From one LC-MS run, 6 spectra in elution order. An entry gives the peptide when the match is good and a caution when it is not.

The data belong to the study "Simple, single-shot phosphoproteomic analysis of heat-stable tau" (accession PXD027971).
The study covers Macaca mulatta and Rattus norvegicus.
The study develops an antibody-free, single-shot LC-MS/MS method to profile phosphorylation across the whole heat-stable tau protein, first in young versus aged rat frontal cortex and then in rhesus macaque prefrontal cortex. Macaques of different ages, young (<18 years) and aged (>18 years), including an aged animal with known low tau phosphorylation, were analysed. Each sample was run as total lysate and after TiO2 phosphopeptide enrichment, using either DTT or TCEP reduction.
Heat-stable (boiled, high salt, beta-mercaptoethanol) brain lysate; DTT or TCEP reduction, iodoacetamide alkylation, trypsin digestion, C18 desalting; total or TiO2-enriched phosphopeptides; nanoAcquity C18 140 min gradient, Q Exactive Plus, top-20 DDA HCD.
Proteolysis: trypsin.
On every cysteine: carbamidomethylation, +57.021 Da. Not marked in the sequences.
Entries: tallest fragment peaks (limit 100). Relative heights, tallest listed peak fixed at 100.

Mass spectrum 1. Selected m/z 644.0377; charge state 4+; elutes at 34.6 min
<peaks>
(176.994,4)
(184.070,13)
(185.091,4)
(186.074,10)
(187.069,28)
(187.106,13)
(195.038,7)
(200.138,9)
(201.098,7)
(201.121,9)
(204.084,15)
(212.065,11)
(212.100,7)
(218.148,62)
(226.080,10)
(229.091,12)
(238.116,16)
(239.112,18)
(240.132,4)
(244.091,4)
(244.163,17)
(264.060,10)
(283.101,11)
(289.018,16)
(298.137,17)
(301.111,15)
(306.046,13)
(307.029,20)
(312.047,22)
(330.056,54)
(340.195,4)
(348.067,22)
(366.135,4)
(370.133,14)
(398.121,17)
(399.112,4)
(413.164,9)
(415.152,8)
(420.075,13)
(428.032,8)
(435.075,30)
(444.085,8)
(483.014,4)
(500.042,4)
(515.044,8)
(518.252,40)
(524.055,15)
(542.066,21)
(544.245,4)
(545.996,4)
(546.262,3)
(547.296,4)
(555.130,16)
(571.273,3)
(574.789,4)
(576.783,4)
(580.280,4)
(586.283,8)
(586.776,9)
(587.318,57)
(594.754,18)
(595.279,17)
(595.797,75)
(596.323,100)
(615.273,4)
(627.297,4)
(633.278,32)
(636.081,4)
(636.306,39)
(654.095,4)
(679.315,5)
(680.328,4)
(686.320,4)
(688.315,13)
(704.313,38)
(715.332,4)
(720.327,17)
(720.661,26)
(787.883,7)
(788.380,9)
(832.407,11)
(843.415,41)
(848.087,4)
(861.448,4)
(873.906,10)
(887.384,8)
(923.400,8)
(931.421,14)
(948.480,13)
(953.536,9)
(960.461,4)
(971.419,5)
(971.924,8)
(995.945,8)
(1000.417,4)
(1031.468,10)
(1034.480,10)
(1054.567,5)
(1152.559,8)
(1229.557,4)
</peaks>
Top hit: DANNPAEDGDAKTDQAQKADGAGDAK (0.99)
Precursor mass error: -2.2 ppm; Matched intensity: 30%
What each peak is: y2 at 218.148, y6 at 518.252, y8 at 704.313, y7 at 633.278, b2 at 187.069, y22(3+) M+1 at 720.661, internal PAE at 298.137, y22(3+) at 720.327, b3 at 301.111, y19(2+) at 931.421, y14(2+) at 688.315, y9 at 832.407, b3-H2O at 283.101, y18(2+) at 873.906, y21(2+) at 1031.468, y2-H2O at 200.138, internal PAED at 413.164, y2-NH3 at 201.121, y16(2+) M+1 at 788.380, b4 at 415.152, y20(2+) at 995.945, y16(2+) at 787.883, y14-H2O(2+) at 679.315, y7-H2O at 615.273, y12(2+) at 580.280, internal GDA at 244.091, y10 at 960.461, y12-H2O(2+) at 571.273

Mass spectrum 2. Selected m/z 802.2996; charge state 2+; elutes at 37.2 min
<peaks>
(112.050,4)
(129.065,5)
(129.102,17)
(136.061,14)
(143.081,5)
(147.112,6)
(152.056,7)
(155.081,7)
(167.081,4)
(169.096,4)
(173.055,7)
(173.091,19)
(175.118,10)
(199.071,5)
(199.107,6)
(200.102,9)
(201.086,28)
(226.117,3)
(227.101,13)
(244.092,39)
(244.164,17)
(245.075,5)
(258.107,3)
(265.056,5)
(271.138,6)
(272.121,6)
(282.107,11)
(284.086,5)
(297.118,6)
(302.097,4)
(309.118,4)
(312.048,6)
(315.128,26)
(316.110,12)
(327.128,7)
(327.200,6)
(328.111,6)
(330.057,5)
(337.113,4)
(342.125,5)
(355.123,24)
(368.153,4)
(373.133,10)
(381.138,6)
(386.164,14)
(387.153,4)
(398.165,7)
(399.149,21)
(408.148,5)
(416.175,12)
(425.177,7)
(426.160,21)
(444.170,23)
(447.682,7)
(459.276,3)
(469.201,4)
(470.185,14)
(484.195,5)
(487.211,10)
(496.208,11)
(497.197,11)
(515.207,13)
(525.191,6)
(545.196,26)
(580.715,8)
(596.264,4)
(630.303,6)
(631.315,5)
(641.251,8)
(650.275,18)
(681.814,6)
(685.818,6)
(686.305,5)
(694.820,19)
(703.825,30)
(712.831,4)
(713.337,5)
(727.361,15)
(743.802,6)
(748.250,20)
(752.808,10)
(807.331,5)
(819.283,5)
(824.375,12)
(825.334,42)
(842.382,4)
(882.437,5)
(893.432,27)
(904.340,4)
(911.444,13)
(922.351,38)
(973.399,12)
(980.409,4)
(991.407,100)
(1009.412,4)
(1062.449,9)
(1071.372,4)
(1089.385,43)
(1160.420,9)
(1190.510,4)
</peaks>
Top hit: AEDGAAPS[Phospho]PSSET[Phospho]PK (0.99)
Precursor mass error: -0.3 ppm; Matched intensity: 57%
What each peak is: y9-H3PO4 at 991.407, y9 at 1089.385, y7 at 825.334, internal DGA at 244.092, b2 at 201.086, internal DGAA at 315.128, y9(2+) at 545.196, b4-H2O at 355.123, b5 at 444.170, b5-H2O at 426.160, a2 at 173.091, y2 at 244.164, y1-H2O at 129.102, y7-H3PO4 at 727.361, b6 at 515.207, b3 at 316.110, a5 at 416.175, b6-H2O at 497.197, y9-H3PO4(2+) at 496.208, b4 at 373.133, a6 at 487.211, internal GAA at 200.102, y10-H3PO4 at 1062.449, y10 at 1160.420, y10(2+) at 580.715, y5 at 641.251, y3 at 425.177, y8-H3PO4(2+) at 447.682, internal DG at 173.055, y3-H3PO4 at 327.200, y6-H3PO4 at 630.303, internal PSS at 272.121, y1 at 147.112, internal PS[Phospho] at 265.056, internal GA at 129.065, internal AA at 143.081, internal ED at 245.075, y3-NH3 at 408.148, y7-H2O at 807.331, internal EDG-H2O at 284.086, internal EDG at 302.097, y12-H3PO4 at 1190.510, internal AP at 169.096, y9-H2O at 1071.372

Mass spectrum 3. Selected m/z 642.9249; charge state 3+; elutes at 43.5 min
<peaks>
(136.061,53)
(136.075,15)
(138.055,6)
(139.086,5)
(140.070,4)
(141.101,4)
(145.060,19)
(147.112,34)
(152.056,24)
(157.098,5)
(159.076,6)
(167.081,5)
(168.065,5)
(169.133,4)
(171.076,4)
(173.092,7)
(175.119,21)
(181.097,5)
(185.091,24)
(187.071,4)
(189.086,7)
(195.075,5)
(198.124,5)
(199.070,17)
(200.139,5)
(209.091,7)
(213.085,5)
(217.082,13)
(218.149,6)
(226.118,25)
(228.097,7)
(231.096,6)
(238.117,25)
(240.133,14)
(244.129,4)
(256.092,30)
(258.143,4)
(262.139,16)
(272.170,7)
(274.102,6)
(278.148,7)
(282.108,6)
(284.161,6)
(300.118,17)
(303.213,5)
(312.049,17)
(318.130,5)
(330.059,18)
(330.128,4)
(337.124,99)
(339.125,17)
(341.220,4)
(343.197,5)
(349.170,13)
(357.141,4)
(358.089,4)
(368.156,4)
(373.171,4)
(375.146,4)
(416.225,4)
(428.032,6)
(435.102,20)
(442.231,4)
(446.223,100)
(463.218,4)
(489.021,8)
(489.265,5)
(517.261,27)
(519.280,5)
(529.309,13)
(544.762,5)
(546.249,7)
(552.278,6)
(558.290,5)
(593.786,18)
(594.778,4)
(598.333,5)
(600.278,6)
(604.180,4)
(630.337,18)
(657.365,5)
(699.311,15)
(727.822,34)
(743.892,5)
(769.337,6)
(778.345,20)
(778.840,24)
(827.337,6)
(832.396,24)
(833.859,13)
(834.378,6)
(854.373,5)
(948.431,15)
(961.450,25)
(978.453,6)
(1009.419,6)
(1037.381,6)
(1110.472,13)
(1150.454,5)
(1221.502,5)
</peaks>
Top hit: GSETGS[Phospho]ETHESDLAPSDK (0.95)
Precursor mass error: +0.0 ppm; Matched intensity: 38%
What each peak is: y4 at 446.223, y14-H3PO4(2+) at 727.822, y1 at 147.112, b3-H2O at 256.092, y5 at 517.261, y9 at 961.450, y8 at 832.396, y15-H3PO4(2+) M+1 at 778.840, y15-H3PO4(2+) at 778.345, b2 at 145.060, y6 at 630.337, internal PSD at 300.118, y2 at 262.139, y13-H3PO4(2+) at 699.311, y3 at 349.170, y11(2+) at 600.278, b3 at 274.102, internal PSD-H2O at 282.108, y15(2+) at 827.337, internal SET at 318.130, b4-H2O at 357.141, internal ETH at 368.156, y2-H2O at 244.129, b4 at 375.146

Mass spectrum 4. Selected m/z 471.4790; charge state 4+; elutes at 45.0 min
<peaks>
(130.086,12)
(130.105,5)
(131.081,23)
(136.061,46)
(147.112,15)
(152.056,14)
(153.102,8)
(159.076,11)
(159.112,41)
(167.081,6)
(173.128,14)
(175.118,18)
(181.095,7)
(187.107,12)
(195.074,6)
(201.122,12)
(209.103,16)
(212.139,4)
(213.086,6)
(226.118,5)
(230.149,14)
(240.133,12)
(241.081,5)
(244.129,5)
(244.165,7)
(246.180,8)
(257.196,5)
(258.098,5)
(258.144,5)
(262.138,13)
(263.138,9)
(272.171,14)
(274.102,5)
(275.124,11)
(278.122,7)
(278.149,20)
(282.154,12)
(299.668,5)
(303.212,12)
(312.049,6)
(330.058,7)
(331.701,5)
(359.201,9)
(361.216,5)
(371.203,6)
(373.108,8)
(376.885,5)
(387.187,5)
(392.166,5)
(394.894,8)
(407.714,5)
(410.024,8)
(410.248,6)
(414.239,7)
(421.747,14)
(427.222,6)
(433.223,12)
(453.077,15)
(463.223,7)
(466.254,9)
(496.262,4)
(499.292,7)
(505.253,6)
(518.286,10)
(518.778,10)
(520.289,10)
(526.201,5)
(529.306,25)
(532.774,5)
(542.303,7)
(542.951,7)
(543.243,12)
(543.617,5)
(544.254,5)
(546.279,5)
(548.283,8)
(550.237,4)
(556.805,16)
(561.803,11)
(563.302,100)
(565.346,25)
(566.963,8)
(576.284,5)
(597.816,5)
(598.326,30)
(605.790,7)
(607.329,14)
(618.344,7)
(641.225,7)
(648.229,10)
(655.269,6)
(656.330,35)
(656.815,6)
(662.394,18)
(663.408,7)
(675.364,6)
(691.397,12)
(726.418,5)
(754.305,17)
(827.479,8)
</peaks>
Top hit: SAS[Phospho]AHNLSSEKKPGHPR (0.80); else S[Phospho]ASAHNLSSEKKPGHPR (0.15)
Positional isomers that this scan does not fully resolve.
What each peak is (top candidate): y5 at 563.302, a2 at 131.081, y1 at 175.118, y2 at 272.171, y6 at 691.397, y5(2+) at 282.154, y10(2+) at 561.803, b2 at 159.076, y9(2+) at 518.286, y4 at 466.254, y11(2+) at 618.344, y12(2+) at 675.364, y7(2+) at 410.248, y5-NH3 at 546.279, y13(3+) at 496.262, b6-H3PO4 at 550.237

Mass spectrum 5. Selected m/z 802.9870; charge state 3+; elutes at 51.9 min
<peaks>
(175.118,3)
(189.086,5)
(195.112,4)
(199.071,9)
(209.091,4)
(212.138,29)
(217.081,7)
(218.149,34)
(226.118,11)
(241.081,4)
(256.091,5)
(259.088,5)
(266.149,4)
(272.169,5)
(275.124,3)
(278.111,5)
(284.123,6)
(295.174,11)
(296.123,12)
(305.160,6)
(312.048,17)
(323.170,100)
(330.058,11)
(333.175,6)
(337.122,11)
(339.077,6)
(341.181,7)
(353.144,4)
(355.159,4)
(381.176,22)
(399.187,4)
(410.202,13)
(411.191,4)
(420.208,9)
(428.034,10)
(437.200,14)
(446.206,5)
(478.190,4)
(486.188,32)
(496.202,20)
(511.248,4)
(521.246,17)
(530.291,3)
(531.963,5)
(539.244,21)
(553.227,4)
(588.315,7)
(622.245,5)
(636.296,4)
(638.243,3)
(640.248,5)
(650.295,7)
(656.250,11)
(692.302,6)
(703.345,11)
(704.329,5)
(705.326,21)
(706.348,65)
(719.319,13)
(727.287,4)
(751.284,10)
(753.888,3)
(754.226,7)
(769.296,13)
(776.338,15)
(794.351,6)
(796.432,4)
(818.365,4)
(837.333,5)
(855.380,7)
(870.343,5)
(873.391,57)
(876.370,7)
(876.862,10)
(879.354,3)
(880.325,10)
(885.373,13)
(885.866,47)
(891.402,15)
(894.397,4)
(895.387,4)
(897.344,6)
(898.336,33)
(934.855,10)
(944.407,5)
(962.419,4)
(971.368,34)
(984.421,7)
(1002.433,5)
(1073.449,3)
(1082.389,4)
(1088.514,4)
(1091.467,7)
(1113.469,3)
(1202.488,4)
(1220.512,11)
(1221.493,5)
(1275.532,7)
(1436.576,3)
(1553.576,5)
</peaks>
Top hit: ESPPQPPADDGSEEPGS[Phospho]ETSDAK (0.99)
Precursor mass error: +0.3 ppm; Matched intensity: 49%
What each peak is: internal PPQ at 323.170, y9-H3PO4 at 873.391, y18-H3PO4(2+) at 885.866, y2 at 218.149, y9 at 971.368, y9(2+) at 486.188, internal PPAD at 381.176, b5 at 539.244, internal PPADD at 496.202, y8-H3PO4 at 776.338, y9-H3PO4(2+) at 437.200, internal SPPQ at 410.202, y7-H3PO4 at 719.319, b3-H2O at 296.123, y18(2+) at 934.855, y4 at 420.208, b2-H2O at 199.071, b11 at 1091.467, y13-H3PO4 at 1275.532, internal PPQPPA at 588.315, y6 at 650.295, b2 at 217.081, y3 at 333.175, internal PAD at 284.123, y17-H3PO4(2+) at 837.333, a2 at 189.086, y10-H3PO4 at 1002.433, internal PPADDG at 553.227, internal PPA at 266.149, b6 at 636.296, a5 at 511.248, b11-H2O at 1073.449, b14 at 1436.576

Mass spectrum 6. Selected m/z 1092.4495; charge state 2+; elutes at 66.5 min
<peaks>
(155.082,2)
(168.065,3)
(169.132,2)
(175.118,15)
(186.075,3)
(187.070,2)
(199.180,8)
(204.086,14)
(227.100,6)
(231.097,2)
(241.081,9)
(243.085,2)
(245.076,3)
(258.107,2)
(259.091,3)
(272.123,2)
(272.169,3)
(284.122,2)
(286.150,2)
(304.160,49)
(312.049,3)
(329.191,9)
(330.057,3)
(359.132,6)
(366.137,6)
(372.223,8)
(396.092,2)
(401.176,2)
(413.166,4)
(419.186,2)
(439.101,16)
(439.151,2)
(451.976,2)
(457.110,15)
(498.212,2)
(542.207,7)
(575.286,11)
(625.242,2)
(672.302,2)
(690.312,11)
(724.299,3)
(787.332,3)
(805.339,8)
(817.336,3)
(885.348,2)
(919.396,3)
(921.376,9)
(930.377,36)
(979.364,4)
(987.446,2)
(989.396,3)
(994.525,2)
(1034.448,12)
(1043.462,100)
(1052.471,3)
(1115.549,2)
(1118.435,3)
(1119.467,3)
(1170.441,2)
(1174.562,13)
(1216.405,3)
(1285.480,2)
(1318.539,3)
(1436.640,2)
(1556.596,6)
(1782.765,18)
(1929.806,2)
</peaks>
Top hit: LLPEGEETVES[Phospho]DDDRDER (0.98)
Precursor mass error: -2.7 ppm; Matched intensity: 64%
What each peak is: precursor-H3PO4(2+) at 1043.462, y2 at 304.160, y16-H3PO4(2+) at 930.377, b16-H3PO4 at 1782.765, y1 at 175.118, y5 at 690.312, y4 at 575.286, internal EE-H2O at 241.081, y6 at 805.339, a2 at 199.180, internal PEGEE at 542.207, internal PE at 227.100, internal PEGE at 413.166, y16(2+) at 979.364, internal EE at 259.091, y9-H3PO4 at 1118.435, y12-H3PO4(2+) at 724.299, y11-H3PO4 at 1318.539, internal DE at 245.076, y9 at 1216.405, y6-H2O at 787.332, internal EG at 187.070, y5-H2O at 672.302, y3 at 419.186, y3-H2O at 401.176, internal PEG at 284.122, y2-H2O at 286.150, internal ET at 231.097